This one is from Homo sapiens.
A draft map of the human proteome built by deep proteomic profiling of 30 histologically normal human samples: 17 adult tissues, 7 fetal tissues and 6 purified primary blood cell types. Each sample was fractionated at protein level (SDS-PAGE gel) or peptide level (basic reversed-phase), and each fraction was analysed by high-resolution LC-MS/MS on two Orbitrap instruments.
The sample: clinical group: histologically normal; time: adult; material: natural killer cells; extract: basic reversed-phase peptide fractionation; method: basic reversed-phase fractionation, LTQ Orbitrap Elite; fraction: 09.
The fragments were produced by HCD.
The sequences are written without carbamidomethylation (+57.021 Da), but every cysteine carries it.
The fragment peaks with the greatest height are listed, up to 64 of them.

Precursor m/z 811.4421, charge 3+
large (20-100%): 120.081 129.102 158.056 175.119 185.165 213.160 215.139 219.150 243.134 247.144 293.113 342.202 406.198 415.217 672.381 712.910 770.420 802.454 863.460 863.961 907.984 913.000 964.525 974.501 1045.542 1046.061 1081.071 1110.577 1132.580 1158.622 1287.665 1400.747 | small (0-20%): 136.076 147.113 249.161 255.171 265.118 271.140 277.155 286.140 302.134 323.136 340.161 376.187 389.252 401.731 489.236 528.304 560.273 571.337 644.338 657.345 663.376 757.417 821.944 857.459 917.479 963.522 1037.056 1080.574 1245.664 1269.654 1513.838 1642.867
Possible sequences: {"VLEYLTAEILELAGN(deam)AARDNKK": 0.99}
Formula: C107H178N28O36
Theoretical neutral mass: 2431.2959 Da
Matched intensity: 68%
Bonds covered: 16 of 21
Order not shown by the fragments: V1-L2, A16-D19, N20-K21
Marked peaks: {"185.165": "a2", "1045.542": "y10", "213.160": "b2", "907.984": "y17 2+", "802.454": "y7", "974.501": "y9", "1400.747": "y13", "243.134": "internal-LE", "964.525": "y18 2+", "1287.665": "y12", "342.202": "b3", "1158.622": "y11", "129.102": "y1-H2O", "1046.061": "y19 2+", "1110.577": "y20 2+", "293.113": "internal-EY", "406.198": "internal-LEY", "215.139": "internal-LT", "415.217": "internal-LTAE", "1037.056": "y19-H2O 2+", "136.076": "immonium Y", "917.479": "y8", "857.459": "y16 2+", "302.134": "internal-TAE", "1513.838": "y14", "265.118": "internal-EY-CO", "757.417": "y14 2+", "1642.867": "y15", "821.944": "y15 2+", "389.252": "y3", "147.113": "y1", "1269.654": "y12-H2O", "277.155": "internal-YL", "401.731": "y7 2+", "644.338": "y12 2+", "249.161": "internal-YL-CO"}